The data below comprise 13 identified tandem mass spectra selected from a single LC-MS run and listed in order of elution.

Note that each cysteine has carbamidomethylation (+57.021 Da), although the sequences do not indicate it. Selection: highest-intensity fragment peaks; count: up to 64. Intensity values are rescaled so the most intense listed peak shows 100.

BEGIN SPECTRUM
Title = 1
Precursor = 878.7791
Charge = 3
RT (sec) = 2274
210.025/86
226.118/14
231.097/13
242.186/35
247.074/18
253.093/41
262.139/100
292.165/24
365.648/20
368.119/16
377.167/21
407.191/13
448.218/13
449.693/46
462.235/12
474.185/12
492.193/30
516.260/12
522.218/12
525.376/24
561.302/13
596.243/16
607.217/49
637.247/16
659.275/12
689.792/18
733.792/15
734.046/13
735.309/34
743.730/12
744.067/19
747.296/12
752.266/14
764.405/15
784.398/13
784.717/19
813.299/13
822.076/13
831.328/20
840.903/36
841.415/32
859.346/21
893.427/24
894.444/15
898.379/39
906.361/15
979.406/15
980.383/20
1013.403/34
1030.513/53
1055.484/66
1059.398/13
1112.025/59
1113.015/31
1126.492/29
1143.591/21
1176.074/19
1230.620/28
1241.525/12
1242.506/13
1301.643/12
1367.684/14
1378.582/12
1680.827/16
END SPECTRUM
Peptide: AVLKIGENEPSEHSIHENAYGLAR (0.90)
Residues the ladder does not order: A1-V2, G6-E9, P10-E12, H16-E17, N18-R24
Annotated peaks:
1055.484 y19²⁺
1112.025 y20²⁺
1030.513 y9
840.903 y15²⁺
1230.620 y11
525.376 b5
1143.591 y10
1176.074 y21²⁺
764.405 y7
1367.684 y12
822.076 y22³⁺
561.302 b11-NH3²⁺

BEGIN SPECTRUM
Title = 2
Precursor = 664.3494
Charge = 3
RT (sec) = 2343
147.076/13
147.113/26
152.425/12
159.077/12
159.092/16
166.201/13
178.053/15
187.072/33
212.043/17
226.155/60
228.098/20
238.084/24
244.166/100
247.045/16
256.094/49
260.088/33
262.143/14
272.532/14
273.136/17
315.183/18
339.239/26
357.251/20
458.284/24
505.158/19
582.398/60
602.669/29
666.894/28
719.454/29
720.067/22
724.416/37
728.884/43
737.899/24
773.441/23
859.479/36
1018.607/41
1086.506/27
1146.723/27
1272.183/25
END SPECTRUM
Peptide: [Acetyl]-GSSGDVNWKLADHPKLPK (0.99)
Residues the ladder does not order: G1-S2, G4-D5, V6-N7, W8-K9, L10-D12, P14-K15
Annotated peaks:
244.166 y2
582.398 y5
226.155 y2-H2O
256.094 b3-H2O
1018.607 y9
859.479 y15²⁺
187.072 b2
260.088 int(SGD)
719.454 y6
666.894 y11²⁺
339.239 y3-H2O
147.113 y1
773.441 y13²⁺
357.251 y3
315.183 int(WK)
159.092 immonium W
159.077 a2

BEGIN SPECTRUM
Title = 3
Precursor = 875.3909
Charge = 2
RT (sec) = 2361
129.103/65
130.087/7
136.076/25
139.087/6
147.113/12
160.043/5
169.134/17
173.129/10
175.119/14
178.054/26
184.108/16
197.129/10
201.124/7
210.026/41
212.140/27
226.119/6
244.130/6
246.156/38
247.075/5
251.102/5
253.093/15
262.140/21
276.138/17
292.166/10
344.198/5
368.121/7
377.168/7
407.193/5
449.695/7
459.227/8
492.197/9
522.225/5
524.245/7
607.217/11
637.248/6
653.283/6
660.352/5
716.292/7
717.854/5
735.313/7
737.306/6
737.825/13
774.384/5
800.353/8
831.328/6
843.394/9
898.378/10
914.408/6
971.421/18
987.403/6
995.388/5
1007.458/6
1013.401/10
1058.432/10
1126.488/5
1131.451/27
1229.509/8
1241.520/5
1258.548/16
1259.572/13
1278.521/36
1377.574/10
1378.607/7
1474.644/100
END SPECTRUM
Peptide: M[Oxidation]KPVFCGNFEYDAR (0.99)
Residues the ladder does not order: M1-K2, Y11-D12
Annotated peaks:
1474.644 y12
246.156 y2
1278.521 y10
212.140 b2-CH4SO
1131.451 y9
136.076 immonium Y
971.421 y8
276.138 b2
175.119 y1
737.825 y12²⁺
1377.574 y11
843.394 precursor-CH4SO²⁺
800.353 y6
524.245 y4
653.283 y5
914.408 y7
344.198 int(PVF)

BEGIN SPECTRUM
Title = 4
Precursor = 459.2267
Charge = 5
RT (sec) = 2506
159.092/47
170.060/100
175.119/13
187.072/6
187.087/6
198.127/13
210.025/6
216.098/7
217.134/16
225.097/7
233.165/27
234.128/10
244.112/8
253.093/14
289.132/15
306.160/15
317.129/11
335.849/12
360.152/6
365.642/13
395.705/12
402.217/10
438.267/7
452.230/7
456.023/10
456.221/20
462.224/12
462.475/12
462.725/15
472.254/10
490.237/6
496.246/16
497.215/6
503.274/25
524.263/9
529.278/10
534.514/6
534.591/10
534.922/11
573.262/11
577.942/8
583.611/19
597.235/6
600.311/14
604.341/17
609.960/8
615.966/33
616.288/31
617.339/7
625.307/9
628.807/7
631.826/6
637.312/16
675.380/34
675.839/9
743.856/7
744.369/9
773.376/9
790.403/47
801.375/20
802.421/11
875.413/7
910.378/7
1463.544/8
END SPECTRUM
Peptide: WFLPFDHSQESKDATERAK (0.99)
Residues the ladder does not order: W1-L3, H7-S8, Q9-E10, S11-K12, T15-K19
Annotated peaks:
790.403 y7
159.092 immonium W
675.380 y6
615.966 y16³⁺
503.274 y9²⁺
801.375 y14²⁺
583.611 y15³⁺
604.341 y5
496.246 y13³⁺
306.160 a2
395.705 y7²⁺
335.849 y9³⁺
534.922 y14³⁺ iso1
534.591 y14³⁺
773.376 y7-NH3
743.856 y13²⁺
631.826 y11²⁺
360.152 int(PFD)
497.215 int(PFDH)

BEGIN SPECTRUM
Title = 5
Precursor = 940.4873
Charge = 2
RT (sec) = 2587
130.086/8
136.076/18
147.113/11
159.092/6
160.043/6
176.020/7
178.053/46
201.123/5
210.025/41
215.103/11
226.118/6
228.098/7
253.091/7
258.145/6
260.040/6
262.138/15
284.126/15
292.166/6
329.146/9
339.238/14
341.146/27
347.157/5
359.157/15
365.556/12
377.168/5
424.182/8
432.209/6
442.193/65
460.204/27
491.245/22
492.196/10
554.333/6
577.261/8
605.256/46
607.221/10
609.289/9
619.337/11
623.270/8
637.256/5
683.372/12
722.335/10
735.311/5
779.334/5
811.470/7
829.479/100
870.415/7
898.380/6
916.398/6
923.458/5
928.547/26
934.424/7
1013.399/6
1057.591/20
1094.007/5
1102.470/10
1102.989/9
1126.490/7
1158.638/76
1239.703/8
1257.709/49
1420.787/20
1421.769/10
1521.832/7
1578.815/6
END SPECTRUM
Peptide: [Acetyl]-ATSGTYVTEVPLKGSAEK (0.99)
Residues the ladder does not order: A1-T2, S3-G4, P11-L12, G14-E17
Annotated peaks:
829.479 y8
1158.638 y11
442.193 b5-H2O
1257.709 y12
605.256 b6-H2O
341.146 b4-H2O
460.204 b5
928.547 y9
491.245 y5
1057.591 y10
136.076 immonium Y
359.157 b4
284.126 b3-H2O
339.238 int(PLK)
619.337 y6
215.103 b2
147.113 y1
722.335 b7
623.270 b6
130.086 y1-NH3
1239.703 y12-H2O
934.424 b9-H2O
811.470 y8-H2O
432.209 a5
258.145 y2-H2O
554.333 int(PLKGSA)
347.157 int(TSGT)
201.123 int(VT)

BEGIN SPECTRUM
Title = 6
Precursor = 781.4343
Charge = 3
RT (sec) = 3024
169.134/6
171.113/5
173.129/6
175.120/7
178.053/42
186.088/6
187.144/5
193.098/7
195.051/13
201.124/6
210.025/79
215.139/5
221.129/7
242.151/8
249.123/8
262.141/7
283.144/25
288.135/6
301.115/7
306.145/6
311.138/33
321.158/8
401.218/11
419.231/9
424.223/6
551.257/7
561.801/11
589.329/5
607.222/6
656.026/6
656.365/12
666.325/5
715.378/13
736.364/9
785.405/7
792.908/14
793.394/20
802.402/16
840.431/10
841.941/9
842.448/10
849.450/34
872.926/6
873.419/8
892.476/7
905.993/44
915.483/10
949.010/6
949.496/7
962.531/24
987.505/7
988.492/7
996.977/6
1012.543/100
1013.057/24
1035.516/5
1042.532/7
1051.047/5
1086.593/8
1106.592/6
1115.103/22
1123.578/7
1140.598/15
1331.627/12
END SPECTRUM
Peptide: LGFTIILLTGRDEGHRSVTEK (0.90)
Residues the ladder does not order: T9-D12, E13-K21
Annotated peaks:
905.993 y16²⁺
849.450 y15²⁺
1013.057 y18²⁺
962.531 y17²⁺
1115.103 y20²⁺
792.908 y14²⁺
401.218 b4-H2O
736.364 y13²⁺
419.231 b4
1086.593 y19²⁺
1042.532 y9
288.135 int(GFT-H2O)
306.145 int(GFT)
1106.592 y20-NH3²⁺
171.113 b2
Another precursor seems to contribute: FYIQPLSPTEAAAR/2 at m/z 782.41, with y1 175.120, b2 311.138, b3 424.223, y7 715.378, y8 802.402, y10 1012.543, y11 1140.598

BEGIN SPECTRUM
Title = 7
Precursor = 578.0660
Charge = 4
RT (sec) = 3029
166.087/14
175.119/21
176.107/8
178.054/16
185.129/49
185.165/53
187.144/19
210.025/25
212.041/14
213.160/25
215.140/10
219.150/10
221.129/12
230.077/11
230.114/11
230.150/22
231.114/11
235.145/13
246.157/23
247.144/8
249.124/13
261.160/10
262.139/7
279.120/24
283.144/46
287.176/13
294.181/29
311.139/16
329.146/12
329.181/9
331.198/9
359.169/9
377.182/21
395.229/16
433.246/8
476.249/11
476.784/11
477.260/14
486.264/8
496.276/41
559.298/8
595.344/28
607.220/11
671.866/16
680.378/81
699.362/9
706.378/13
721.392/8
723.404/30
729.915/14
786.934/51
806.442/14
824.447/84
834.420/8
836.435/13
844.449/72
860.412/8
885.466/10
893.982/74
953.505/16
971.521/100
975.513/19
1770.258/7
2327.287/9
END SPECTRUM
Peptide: IVFYVDNVPIRVYKNNEAR (0.99)
Residues the ladder does not order: I1-V2, P9-E17
Annotated peaks:
680.378 y11²⁺
893.982 y15²⁺
844.449 y14²⁺
185.165 a2
786.934 y13²⁺
213.160 b2
246.157 y2
175.119 y1
975.513 y16²⁺
671.866 y11-NH3²⁺
729.915 y12²⁺
329.146 int(VDN)
885.466 y15-NH3²⁺
Another precursor seems to contribute: ALFTQVTTKF/2 at m/z 578.32, with y1 166.087, b2 185.129, y2 294.181, y3 395.229, b4 433.246, y4 496.276, y5 595.344, y6 723.404, y7 824.447, y8 971.521

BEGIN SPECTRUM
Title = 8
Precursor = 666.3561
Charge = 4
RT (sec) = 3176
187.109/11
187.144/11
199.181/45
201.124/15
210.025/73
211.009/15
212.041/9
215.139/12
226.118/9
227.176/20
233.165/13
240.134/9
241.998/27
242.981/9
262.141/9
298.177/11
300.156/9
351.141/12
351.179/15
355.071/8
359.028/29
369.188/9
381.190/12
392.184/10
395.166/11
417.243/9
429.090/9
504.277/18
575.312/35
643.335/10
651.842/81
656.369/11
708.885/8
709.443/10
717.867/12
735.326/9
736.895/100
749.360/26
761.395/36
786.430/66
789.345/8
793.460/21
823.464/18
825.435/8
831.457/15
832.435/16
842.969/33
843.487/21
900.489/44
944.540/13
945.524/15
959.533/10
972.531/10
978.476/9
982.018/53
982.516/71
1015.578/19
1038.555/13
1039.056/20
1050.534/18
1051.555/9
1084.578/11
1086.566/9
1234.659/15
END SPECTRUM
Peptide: LLSSGELYDIVGIPTSKRTEEQAR (0.90)
Residues the ladder does not order: S3-E6, G12-I13, P14-R24
Annotated peaks:
736.895 y13²⁺
651.842 y11²⁺
982.516 y17²⁺ iso1
786.430 y14²⁺
982.018 y17²⁺
199.181 a2
900.489 y16²⁺
842.969 y15²⁺
1039.056 y18²⁺ iso1
227.176 b2
1038.555 y18²⁺
392.184 int(LYD)
643.335 y11-NH3²⁺
300.156 int(GEL)
978.476 b9
1086.566 y9-H2O

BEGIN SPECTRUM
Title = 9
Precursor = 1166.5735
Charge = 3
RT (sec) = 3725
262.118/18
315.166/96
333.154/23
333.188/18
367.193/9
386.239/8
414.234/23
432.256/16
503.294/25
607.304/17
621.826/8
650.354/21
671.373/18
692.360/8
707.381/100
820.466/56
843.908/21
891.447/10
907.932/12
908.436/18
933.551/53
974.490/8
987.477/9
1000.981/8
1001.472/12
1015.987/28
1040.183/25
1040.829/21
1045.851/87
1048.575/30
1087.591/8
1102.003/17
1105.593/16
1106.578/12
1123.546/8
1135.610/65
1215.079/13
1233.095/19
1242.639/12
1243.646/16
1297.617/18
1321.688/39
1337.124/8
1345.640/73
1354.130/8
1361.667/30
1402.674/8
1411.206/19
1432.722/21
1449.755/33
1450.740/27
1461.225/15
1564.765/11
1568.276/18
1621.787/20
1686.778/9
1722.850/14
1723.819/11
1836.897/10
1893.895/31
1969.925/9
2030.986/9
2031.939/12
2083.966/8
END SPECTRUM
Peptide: SQVVKEGYTIHGNTGDQWSDLLGFAVASRSFK (0.90)
Residues the ladder does not order: S1-V3, K5-E6, G7-Y8, T9-I10, G12-D16, S19-D20, G23-K32
Annotated peaks:
315.166 b3
414.234 b4
843.908 b16²⁺
671.373 b6
908.436 b17²⁺ iso1
1102.003 b20²⁺
1105.593 b10
1243.646 b11 iso1
1215.079 b22²⁺
1242.639 b11
907.932 b17²⁺
891.447 b8
1686.778 b16
974.490 b9-H2O
386.239 a4
1087.591 b10-H2O
1000.981 b18²⁺
621.826 b11²⁺

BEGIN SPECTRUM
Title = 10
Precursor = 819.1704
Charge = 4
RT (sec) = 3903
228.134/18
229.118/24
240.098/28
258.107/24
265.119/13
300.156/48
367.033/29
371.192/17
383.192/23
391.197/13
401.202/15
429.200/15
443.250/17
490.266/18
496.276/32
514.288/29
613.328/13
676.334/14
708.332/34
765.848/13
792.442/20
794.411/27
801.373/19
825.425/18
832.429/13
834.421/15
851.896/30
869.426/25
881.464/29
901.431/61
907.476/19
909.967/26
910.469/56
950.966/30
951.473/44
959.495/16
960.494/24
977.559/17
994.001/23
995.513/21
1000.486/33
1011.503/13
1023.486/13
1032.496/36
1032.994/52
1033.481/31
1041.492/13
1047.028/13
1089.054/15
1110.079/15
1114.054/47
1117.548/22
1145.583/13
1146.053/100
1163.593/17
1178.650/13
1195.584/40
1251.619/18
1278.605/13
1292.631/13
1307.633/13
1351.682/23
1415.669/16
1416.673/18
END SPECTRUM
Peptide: TILDAIEQVGGIYVVTADHGNAEDM[Oxidation]VKRDK (0.90)
Residues the ladder does not order: T1-D4, I6-Q8, G11-I12, G20-E23, M25-K30
Annotated peaks:
1146.053 y21²⁺
901.431 y16²⁺
1032.994 y18²⁺ iso1
300.156 int(LDA)
1114.054 y21-CH4SO²⁺
951.473 y17²⁺ iso1
1195.584 y22²⁺
1032.496 y18²⁺
708.332 y12²⁺
496.276 b5-H2O
851.896 y15²⁺
950.966 y17²⁺
514.288 b5
869.426 y16-CH4SO²⁺
1351.682 y12-CH4SO
1117.548 y20²⁺
792.442 y6
801.373 y14²⁺
907.476 y7
1416.673 y12 iso1
228.134 int(GGI)
371.192 int(IEQ)
1163.593 y22-CH4SO²⁺
443.250 b4
1415.669 y12
429.200 int(DAIE)
391.197 int(GGIY)
1278.605 y11
765.848 y13²⁺
1023.486 y18-H2O²⁺

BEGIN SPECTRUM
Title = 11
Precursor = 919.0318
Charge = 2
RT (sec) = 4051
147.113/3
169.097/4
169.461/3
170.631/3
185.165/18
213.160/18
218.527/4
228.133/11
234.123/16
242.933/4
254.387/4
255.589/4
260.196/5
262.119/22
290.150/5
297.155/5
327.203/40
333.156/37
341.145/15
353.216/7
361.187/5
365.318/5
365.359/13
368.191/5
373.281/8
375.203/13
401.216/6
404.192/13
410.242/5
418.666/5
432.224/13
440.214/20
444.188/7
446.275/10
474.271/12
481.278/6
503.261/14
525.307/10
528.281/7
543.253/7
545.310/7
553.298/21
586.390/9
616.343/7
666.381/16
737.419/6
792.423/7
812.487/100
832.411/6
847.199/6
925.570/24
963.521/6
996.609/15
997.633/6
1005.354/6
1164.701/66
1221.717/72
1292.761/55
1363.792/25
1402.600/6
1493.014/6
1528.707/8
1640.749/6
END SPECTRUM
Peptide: VINFAAGPAALPENVLLK (0.99)
Residues the ladder does not order: V1-I2, P8-A9, P12-E13, N14-V15
Annotated peaks:
812.487 y7
1221.717 y12
1164.701 y11
1292.761 y13
327.203 b3
333.156 int(NFA)
1363.792 y14
925.570 y8
262.119 int(NF)
553.298 int(PENVL)
440.214 int(PENV)
213.160 b2
185.165 a2
234.123 int(NF-CO)
666.381 int(PENVLL)
341.145 int(PEN)
996.609 y9
375.203 int(INF)
404.192 int(NFAA)
474.271 b4
228.133 int(IN)
446.275 a4
586.390 y5
373.281 y3
353.216 int(PAAL)
528.281 b5-NH3
545.310 b5
616.343 b6
297.155 int(AAGP)
260.196 y2
290.150 int(FAA)
169.097 int(PA)
147.113 y1

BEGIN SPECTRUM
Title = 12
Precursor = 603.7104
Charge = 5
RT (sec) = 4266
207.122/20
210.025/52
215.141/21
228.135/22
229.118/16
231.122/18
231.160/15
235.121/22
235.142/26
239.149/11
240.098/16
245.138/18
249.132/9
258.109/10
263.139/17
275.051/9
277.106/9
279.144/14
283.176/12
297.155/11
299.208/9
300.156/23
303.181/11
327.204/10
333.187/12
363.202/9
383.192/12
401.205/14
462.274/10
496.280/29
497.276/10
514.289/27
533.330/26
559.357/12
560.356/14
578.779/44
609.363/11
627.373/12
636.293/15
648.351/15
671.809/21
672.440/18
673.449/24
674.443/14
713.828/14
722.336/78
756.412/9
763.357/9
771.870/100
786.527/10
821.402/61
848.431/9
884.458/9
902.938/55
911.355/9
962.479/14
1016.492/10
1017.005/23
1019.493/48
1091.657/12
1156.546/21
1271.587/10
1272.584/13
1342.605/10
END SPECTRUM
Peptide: TILDAIEQVGGIYVVTADHGNAEDMVKR (0.99)
Residues the ladder does not order: T1-I2, L3-A5, G10-I12, A22-E23, M25-R28
Annotated peaks:
771.870 y14²⁺
722.336 y13²⁺
821.402 y15²⁺
902.938 y16²⁺
1019.493 y9
578.779 y10²⁺
496.280 b5-H2O
514.289 b5
235.142 int(YV-CO)
533.330 y4
300.156 int(LDA)
228.135 int(QV)
1156.546 y10
215.141 b2
671.809 y12²⁺
263.139 int(YV)
229.118 int(LD)
240.098 int(EQ-H2O)
648.351 y5
636.293 y11²⁺
962.479 y8
713.828 y13-NH3²⁺
1272.584 y11 iso1
627.373 b6
609.363 b6-H2O
1271.587 y11
258.109 int(EQ)
1016.492 y19²⁺
1342.605 y12
327.204 int(VGGI)
756.412 b7
884.458 b8
848.431 y7
763.357 y14-NH3²⁺

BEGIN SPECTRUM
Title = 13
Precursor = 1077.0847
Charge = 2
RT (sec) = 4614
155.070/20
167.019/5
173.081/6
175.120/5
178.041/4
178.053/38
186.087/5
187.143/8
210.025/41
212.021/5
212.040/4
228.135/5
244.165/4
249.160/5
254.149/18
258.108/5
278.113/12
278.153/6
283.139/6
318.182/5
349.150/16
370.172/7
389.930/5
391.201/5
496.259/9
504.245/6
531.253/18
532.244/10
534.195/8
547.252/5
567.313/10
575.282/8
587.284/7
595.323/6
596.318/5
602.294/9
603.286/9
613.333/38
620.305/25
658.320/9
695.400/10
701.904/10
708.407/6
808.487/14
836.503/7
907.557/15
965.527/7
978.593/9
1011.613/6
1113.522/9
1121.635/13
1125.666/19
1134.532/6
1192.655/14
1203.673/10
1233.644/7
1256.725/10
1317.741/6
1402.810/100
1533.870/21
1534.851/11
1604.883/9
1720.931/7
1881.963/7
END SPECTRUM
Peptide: ASIYNAMPLAGVEKLVAFMK (0.90)
Residues the ladder does not order: A1-I3, Y4-N5, P8-L9, G11-E13, A17-F18, M19-K20
Annotated peaks:
1402.810 y13
620.305 b6
1533.870 y14
254.149 b3-H2O
531.253 b5-H2O
349.150 int(YNA)
1192.655 y11
1121.635 y10
278.113 int(YN)
701.904 y13²⁺
567.313 int(PLAGVE)
532.244 b5-NH3
602.294 b6-H2O
1604.883 y15
496.259 y4
603.286 b6-NH3
1881.963 y17
836.503 y7
278.153 y2
595.323 y5
708.407 y6
186.087 int(NA)
228.135 int(AGV)
318.182 int(VAF)
244.165 a3

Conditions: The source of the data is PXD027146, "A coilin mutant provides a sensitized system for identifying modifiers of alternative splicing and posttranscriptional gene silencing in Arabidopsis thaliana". Species sampled: Arabidopsis thaliana. Immunoprecipitation-mass spectrometry was used to find proteins that interact with coilin in Arabidopsis. Transgenic seedlings expressing epitope-tagged coilin (coilin-FLAG, FLAG-coilin or coilin-mRed) were used as bait, with anti-FLAG or RFP-trap pull-downs. Conditions of this sample: strain: Col-0; material: seedlings; time: 2 weeks old. The digesting enzyme was trypsin. Acquisition details: instrument Q Exactive, fragmentation HCD.